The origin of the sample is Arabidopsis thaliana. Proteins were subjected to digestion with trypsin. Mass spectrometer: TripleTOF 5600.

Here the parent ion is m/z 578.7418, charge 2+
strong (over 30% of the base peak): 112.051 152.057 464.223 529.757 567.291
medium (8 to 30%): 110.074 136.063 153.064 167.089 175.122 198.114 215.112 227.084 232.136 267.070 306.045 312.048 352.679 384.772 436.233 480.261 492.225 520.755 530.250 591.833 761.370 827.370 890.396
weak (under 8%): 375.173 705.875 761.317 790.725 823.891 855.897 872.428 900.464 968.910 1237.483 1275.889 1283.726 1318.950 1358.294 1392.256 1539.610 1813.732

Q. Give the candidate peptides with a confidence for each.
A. S[Phospho]VEGHSFTGR, high

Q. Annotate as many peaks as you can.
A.
p-H3PO4++	529.757
y5	567.291
y4	480.261
y7	761.370
y8	890.396
b5-H3PO4	492.225
y2	232.136
y6++	352.679
y1	175.122
y2-NH3	215.112
b2	267.070
b8-H3PO4	827.370